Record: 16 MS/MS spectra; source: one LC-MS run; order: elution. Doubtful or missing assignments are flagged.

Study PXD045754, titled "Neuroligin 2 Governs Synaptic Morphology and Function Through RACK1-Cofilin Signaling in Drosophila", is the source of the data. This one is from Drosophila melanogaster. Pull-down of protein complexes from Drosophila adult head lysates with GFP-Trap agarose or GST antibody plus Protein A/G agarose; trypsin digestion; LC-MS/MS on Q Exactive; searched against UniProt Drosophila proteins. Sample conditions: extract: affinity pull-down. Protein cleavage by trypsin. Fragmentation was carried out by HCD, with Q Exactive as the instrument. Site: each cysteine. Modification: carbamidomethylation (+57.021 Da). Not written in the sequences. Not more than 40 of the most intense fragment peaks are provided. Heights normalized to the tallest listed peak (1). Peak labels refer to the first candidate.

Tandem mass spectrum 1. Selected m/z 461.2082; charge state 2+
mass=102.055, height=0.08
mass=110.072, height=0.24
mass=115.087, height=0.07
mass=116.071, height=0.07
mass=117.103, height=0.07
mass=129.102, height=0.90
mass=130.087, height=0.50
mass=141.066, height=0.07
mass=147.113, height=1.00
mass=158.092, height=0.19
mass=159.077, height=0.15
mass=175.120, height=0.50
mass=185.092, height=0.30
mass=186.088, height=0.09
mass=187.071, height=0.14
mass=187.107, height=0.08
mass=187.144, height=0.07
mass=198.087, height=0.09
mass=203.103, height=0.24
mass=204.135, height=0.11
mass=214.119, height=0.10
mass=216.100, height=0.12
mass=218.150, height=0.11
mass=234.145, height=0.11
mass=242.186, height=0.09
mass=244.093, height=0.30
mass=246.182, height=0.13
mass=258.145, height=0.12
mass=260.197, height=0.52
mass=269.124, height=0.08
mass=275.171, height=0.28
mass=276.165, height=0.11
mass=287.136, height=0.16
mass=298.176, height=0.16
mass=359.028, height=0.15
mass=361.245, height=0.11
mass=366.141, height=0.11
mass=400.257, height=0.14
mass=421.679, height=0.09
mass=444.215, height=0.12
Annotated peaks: -
Match: no confident match

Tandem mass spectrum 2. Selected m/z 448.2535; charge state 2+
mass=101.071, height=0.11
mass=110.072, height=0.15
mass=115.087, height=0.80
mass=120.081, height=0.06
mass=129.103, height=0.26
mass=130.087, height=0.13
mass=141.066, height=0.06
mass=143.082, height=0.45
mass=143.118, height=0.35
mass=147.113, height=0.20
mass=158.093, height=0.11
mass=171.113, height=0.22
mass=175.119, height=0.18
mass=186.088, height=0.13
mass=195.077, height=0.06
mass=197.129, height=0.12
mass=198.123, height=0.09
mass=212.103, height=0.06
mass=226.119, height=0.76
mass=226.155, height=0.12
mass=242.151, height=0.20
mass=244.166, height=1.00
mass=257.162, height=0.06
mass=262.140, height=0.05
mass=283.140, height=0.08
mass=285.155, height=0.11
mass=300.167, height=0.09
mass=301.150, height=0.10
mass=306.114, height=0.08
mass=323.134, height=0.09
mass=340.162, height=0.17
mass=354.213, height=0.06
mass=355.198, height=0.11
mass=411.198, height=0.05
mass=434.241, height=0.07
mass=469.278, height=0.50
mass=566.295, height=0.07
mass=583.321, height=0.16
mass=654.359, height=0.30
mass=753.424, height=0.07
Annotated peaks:
| m/z | ion |
|---|---|
| 147.113 | y1 |
| 244.166 | y2 |
| 469.278 | y4 |
| 583.321 | y5 |
| 226.155 | b2 |
| 129.103 | y1-H2O |
| 130.087 | y1-NH3 |
| 354.213 | y3-H2O |
| 355.198 | y3-NH3 |
| 566.295 | y5-NH3 |
| 340.162 | internal-NPQ |
| 101.071 | Imm-Q |
Match: KPSNPQPK
Assignment confidence: unlikely
Alternatives: KPSNQPPK (unlikely)

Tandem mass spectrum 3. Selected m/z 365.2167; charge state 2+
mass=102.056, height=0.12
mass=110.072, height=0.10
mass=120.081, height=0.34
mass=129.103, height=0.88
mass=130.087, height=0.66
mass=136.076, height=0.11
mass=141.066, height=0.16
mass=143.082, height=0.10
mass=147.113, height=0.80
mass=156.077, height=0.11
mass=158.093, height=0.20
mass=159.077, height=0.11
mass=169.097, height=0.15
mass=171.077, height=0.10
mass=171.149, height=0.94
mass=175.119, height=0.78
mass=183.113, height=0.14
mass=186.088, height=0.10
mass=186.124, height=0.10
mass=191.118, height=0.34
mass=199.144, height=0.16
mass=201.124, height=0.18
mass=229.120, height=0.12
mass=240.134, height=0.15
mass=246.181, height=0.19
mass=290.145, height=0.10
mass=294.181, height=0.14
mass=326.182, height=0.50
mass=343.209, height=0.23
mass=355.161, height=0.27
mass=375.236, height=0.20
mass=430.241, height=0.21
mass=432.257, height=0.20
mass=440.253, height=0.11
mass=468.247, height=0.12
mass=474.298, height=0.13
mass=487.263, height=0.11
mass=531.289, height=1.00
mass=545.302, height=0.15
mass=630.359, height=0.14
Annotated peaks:
| m/z | ion |
|---|---|
| 175.119 | y1 |
| 343.209 | y3 |
| 430.241 | y4 |
| 531.289 | y5 |
| 630.359 | y6 |
| 199.144 | b2 |
| 158.093 | y1-NH3 |
| 326.182 | y3-NH3 |
| 171.149 | a2 |
Match: VVTSPAR
Assignment confidence: probable
Formula: C31H56N10O10
Intensity explained: 39%
Bonds covered: 5 of 6
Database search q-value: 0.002

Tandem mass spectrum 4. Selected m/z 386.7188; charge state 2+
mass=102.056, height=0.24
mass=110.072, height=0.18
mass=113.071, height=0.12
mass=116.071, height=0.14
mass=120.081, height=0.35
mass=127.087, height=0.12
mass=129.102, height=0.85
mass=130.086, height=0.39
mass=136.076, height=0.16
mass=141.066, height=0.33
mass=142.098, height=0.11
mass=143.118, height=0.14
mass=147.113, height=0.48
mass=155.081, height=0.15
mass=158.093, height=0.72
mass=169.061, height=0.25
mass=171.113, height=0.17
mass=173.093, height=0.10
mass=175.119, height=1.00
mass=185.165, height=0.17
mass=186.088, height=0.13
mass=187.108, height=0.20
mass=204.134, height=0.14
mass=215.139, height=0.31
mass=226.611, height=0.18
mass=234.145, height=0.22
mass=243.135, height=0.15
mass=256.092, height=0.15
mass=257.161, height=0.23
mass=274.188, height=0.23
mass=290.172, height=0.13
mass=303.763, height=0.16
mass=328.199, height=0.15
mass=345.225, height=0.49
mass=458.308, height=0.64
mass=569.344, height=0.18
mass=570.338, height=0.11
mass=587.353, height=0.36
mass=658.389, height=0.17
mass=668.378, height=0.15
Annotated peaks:
| m/z | ion |
|---|---|
| 175.119 | y1 |
| 274.188 | y2 |
| 345.225 | y3 |
| 458.308 | y4 |
| 587.353 | y5 |
| 658.389 | y6 |
| 186.088 | b2 |
| 257.161 | y2-NH3 |
| 328.199 | y3-NH3 |
| 569.344 | y5-H2O |
| 169.061 | b2-NH3 |
| 158.093 | a2 |
| 143.118 | internal-AV-CO |
| 171.113 | internal-AV |
| 215.139 | internal-EL-CO |
| 243.135 | internal-EL |
| 102.056 | Imm-E |
Match: NAELAVR
Assignment confidence: confident
Formula: C32H57N11O11
Intensity explained: 52%
Bonds covered: 6 of 6
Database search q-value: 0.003

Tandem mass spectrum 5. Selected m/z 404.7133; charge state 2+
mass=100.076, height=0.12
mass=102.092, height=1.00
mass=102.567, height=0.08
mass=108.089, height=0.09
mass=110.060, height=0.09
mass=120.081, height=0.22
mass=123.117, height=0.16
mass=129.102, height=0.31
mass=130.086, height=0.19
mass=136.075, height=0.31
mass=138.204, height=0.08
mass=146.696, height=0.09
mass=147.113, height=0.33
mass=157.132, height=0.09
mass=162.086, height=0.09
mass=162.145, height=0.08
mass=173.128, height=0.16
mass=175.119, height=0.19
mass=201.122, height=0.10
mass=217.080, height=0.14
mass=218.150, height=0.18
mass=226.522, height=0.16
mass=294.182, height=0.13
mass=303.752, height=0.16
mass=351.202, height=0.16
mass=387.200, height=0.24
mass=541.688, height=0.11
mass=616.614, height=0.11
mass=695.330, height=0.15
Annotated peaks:
| m/z | ion |
|---|---|
| 147.113 | y1 |
| 294.182 | y2 |
| 351.202 | y3 |
| 695.330 | y6 |
| 201.122 | b2 |
| 129.102 | y1-H2O |
| 130.086 | y1-NH3 |
| 173.128 | a2 |
| 120.081 | Imm-F |
Match: LSEQGFK
Assignment confidence: probable
Formula: C36H57N9O12
Intensity explained: 33%
Bonds covered: 5 of 6
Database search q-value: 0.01

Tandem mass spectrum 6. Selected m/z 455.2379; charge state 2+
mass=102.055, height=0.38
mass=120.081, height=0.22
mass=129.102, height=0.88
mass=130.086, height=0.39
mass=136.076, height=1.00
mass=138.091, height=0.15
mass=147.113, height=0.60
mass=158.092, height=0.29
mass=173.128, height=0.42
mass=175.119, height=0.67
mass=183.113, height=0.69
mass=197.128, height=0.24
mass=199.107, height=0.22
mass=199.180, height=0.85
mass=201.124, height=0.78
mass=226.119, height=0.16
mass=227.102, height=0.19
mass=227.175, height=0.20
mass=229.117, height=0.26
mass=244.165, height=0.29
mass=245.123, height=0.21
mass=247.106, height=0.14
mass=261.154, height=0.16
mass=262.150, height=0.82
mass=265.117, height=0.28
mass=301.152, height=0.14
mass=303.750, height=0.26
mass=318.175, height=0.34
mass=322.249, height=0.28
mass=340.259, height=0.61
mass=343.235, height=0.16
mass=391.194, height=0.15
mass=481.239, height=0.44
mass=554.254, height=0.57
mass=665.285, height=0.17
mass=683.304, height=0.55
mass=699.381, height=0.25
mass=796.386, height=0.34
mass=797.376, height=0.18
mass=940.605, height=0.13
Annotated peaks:
| m/z | ion |
|---|---|
| 175.119 | y1 |
| 262.150 | y2 |
| 391.194 | y3 |
| 554.254 | y4 |
| 683.304 | y5 |
| 796.386 | y6 |
| 227.175 | b2 |
| 158.092 | y1-NH3 |
| 245.123 | y2-NH3 |
| 665.285 | y5-H2O |
| 199.180 | a2 |
| 102.055 | Imm-E |
| 136.076 | Imm-Y |
Match: ILEYESR
Assignment confidence: confident
Formula: C40H64N10O14
Intensity explained: 41%
Bonds covered: 6 of 6
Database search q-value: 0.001

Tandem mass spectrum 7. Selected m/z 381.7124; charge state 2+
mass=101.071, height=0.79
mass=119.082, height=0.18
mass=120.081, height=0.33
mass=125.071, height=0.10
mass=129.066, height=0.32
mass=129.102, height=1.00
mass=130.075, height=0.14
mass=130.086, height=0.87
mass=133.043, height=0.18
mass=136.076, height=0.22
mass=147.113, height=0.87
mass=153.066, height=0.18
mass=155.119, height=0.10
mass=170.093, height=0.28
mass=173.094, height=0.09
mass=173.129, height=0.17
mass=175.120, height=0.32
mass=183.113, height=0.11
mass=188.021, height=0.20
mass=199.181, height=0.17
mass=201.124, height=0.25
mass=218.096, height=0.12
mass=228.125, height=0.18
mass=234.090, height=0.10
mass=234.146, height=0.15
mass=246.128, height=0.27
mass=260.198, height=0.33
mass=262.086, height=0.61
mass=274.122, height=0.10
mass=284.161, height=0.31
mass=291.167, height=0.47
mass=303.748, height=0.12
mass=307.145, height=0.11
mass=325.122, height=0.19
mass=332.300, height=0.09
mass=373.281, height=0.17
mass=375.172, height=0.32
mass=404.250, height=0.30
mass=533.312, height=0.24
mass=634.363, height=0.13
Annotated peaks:
| m/z | ion |
|---|---|
| 147.113 | y1 |
| 260.198 | y2 |
| 373.281 | y3 |
| 533.312 | y4 |
| 634.363 | y5 |
| 129.066 | b2 |
| 129.102 | y1-H2O |
| 130.086 | y1-NH3 |
| 101.071 | a2 |
| 375.172 | internal-TCL |
| 133.043 | Imm-C(cam) |
Match: GATCLLK
Assignment confidence: probable
Formula: C32H59N9O10S
Intensity explained: 47%
Bonds covered: 5 of 6
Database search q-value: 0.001

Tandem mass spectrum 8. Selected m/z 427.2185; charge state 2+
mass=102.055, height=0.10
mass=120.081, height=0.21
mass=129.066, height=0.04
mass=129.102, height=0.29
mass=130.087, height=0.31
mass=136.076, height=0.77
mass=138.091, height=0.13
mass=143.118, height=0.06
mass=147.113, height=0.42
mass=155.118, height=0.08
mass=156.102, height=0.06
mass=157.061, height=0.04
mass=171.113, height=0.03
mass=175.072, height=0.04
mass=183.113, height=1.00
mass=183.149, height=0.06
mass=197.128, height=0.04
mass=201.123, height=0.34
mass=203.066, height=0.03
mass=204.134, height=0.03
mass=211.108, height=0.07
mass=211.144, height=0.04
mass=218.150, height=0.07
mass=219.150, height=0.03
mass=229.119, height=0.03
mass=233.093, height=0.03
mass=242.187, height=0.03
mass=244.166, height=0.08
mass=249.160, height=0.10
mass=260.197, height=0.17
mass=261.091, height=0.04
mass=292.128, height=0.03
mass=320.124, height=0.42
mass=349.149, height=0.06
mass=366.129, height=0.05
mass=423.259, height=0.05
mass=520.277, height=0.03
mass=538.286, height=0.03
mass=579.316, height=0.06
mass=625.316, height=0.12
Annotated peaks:
| m/z | ion |
|---|---|
| 147.113 | y1 |
| 260.197 | y2 |
| 423.259 | y3 |
| 625.316 | y5 |
| 229.119 | b2 |
| 129.102 | y1-H2O |
| 130.087 | y1-NH3 |
| 242.187 | y2-H2O |
| 211.108 | b2-H2O |
| 201.123 | a2 |
| 175.072 | internal-DS-CO |
| 203.066 | internal-DS |
| 366.129 | internal-DSY |
| 136.076 | Imm-Y |
Match: DLDSYLK
Assignment confidence: possible

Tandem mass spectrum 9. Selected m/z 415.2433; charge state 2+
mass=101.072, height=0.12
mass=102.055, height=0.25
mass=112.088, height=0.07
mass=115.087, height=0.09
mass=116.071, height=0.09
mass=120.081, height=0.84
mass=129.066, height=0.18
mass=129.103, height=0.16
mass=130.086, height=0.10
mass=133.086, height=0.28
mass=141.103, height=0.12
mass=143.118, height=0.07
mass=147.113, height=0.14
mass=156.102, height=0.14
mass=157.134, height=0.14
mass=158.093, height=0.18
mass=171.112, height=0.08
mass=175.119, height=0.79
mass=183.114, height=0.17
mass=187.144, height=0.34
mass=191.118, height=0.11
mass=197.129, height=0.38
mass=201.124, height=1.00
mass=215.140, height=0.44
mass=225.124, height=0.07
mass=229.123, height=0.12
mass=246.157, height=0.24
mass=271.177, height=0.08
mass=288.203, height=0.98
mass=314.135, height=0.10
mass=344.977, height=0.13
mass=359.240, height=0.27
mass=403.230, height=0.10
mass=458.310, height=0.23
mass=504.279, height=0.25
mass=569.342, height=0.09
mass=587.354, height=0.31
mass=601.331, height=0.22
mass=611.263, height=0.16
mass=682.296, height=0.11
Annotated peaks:
| m/z | ion |
|---|---|
| 175.119 | y1 |
| 246.157 | y2 |
| 359.240 | y3 |
| 458.310 | y4 |
| 587.354 | y5 |
| 158.093 | y1-NH3 |
| 569.342 | y5-H2O |
| 225.124 | b2-H2O |
| 102.055 | a1 |
| 215.140 | a2 |
| 112.088 | Imm-R-NH3 |
Match: EIEVIAR
Assignment confidence: probable
Formula: C36H64N10O12
Intensity explained: 30%
Bonds covered: 5 of 6
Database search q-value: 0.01

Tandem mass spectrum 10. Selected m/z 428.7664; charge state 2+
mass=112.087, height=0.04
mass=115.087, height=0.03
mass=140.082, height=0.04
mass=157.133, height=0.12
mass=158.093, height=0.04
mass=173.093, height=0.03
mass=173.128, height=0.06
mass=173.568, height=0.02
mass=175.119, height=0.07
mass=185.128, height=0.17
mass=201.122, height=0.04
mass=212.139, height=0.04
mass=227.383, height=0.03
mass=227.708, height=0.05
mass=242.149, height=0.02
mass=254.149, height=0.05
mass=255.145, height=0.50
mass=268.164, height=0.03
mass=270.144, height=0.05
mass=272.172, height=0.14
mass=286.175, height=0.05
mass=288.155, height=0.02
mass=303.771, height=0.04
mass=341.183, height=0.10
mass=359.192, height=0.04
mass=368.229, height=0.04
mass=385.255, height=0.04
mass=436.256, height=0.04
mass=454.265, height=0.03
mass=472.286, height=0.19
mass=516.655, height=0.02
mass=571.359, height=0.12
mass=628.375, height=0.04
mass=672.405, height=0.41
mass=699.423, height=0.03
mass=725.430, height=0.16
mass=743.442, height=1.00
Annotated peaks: -
Match: unassigned

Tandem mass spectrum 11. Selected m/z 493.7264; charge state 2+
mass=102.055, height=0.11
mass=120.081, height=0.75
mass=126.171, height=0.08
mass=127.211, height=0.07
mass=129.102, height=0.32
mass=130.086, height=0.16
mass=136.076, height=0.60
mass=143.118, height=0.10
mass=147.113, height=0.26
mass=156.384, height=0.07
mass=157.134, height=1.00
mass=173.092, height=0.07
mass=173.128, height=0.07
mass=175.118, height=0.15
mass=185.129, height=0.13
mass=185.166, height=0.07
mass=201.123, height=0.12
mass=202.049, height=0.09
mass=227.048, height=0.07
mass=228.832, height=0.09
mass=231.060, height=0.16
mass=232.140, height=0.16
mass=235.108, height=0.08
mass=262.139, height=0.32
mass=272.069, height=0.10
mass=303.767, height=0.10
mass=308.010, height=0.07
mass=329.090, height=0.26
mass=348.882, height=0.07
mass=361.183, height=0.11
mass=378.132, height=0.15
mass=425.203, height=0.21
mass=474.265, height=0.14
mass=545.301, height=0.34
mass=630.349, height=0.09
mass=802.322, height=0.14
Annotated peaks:
| m/z | ion |
|---|---|
| 147.113 | y1 |
| 262.139 | y2 |
| 425.203 | y3 |
| 802.322 | y6 |
| 185.129 | b2 |
| 129.102 | y1-H2O |
| 130.086 | y1-NH3 |
| 157.134 | a2 |
| 231.060 | internal-DD |
| 378.132 | internal-DDF |
| 120.081 | Imm-F |
| 136.076 | Imm-Y |
Match: ALDDFYDK
Assignment confidence: likely

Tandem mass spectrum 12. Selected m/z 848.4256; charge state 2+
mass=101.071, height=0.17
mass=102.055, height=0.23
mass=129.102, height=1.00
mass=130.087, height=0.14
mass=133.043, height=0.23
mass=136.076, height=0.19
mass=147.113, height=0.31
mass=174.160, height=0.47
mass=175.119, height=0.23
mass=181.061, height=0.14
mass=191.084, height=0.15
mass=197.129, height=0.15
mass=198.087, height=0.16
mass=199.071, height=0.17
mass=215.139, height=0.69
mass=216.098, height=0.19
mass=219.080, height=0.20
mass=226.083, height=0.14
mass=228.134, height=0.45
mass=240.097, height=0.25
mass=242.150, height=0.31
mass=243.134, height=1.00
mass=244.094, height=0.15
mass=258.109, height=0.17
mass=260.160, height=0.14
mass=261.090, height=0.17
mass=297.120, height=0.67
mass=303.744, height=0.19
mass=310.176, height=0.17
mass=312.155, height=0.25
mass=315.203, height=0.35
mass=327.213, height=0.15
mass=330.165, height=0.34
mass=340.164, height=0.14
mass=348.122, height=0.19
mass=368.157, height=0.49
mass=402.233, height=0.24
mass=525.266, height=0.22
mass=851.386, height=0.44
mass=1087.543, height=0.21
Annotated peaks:
| m/z | ion |
|---|---|
| 175.119 | y1 |
| 1087.543 | y9 |
| 297.120 | b3 |
| 368.157 | b4 |
| 340.164 | a4 |
| 101.071 | Imm-Q |
| 102.055 | Imm-E |
Match: (pyro)-QANALQSQLQEAQQR
Assignment confidence: unlikely

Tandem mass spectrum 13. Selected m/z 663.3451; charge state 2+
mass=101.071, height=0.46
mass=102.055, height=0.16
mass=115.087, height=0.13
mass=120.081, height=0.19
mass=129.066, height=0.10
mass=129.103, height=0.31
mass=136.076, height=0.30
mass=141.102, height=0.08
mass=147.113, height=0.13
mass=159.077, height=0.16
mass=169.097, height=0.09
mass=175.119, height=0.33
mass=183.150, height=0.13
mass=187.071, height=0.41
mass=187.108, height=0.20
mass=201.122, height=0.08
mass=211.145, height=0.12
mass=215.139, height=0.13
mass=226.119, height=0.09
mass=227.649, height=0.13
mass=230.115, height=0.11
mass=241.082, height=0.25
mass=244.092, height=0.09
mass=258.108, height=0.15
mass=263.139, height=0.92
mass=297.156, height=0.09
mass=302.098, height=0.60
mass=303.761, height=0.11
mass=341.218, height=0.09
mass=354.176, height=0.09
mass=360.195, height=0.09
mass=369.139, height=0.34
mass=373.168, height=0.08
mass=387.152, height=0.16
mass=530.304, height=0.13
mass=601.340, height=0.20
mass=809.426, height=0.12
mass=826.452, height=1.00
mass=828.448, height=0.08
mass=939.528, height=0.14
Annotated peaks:
| m/z | ion |
|---|---|
| 175.119 | y1 |
| 360.195 | y3 |
| 530.304 | y5 |
| 601.340 | y6 |
| 826.452 | y8 |
| 939.528 | y9 |
| 387.152 | b3 |
| 809.426 | y8-NH3 |
| 241.082 | b2-H2O |
| 369.139 | b3-H2O |
| 102.055 | a1 |
| 297.156 | internal-PQA |
| 354.176 | internal-PQAG |
| 101.071 | Imm-Q |
Match: EEQLPQAGIANR
Assignment confidence: probable
Formula: C55H92N18O20
Intensity explained: 42%
Bonds covered: 6 of 11
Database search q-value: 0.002

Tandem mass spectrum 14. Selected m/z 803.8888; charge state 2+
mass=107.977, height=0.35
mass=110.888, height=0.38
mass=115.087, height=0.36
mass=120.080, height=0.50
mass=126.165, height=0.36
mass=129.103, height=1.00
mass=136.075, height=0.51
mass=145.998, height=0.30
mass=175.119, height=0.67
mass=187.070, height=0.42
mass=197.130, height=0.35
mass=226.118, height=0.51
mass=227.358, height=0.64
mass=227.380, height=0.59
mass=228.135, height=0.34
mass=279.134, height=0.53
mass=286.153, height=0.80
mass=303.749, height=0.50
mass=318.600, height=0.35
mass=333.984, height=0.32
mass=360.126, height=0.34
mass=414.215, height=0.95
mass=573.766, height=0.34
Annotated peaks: -
Match: no reliable match

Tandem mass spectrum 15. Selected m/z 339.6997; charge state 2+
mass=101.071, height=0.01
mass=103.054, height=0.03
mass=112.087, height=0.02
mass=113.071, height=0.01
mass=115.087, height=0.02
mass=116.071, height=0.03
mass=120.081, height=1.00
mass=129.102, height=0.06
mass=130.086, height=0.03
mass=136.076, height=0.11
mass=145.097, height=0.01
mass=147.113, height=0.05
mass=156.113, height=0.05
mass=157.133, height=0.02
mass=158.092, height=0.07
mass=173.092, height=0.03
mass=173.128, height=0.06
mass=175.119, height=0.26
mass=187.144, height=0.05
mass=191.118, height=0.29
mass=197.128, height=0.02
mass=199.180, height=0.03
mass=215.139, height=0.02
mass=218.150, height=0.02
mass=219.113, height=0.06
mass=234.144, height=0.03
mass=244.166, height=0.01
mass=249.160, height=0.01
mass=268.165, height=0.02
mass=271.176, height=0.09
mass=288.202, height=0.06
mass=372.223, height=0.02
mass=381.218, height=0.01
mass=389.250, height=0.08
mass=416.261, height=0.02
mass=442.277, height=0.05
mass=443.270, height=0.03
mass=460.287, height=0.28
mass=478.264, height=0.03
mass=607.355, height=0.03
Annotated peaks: -
Match: none found

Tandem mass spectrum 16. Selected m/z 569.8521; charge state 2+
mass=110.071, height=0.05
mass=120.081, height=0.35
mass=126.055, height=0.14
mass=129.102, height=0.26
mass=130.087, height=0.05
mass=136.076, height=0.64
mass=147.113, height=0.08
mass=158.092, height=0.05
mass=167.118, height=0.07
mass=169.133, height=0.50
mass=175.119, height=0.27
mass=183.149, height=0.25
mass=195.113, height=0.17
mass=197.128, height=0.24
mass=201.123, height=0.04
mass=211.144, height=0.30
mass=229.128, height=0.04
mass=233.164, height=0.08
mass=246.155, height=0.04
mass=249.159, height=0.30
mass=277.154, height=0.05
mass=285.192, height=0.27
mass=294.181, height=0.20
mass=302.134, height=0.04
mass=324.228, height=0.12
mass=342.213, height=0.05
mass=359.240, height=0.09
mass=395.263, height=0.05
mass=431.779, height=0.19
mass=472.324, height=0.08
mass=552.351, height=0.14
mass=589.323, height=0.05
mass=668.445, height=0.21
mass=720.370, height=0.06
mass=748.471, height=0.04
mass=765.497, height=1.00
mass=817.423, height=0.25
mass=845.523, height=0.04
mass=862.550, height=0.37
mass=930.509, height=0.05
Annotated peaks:
| m/z | ion |
|---|---|
| 175.119 | y1 |
| 246.155 | y2 |
| 359.240 | y3 |
| 472.324 | y4 |
| 285.192 | y5 2+ |
| 668.445 | y6 |
| 765.497 | y7 |
| 862.550 | y8 |
| 431.779 | y8 2+ |
| 277.154 | b2 |
| 158.092 | y1-NH3 |
| 229.128 | y2-NH3 |
| 342.213 | y3-NH3 |
| 552.351 | y5-NH3 |
| 748.471 | y7-NH3 |
| 845.523 | y8-NH3 |
| 249.159 | a2 |
| 167.118 | internal-PP-CO |
| 169.133 | internal-PV-CO |
| 183.149 | internal-PL-CO |
| 195.113 | internal-PP |
| 197.128 | internal-PV |
| 211.144 | internal-PL |
| 294.181 | internal-PPV |
| 324.228 | internal-PLI |
| 395.263 | internal-PLIA |
| 136.076 | Imm-Y |
Match: LYPPVPLIAR
Assignment confidence: confident
Formula: C56H91N13O12
Intensity explained: 80%
Bonds covered: 8 of 9
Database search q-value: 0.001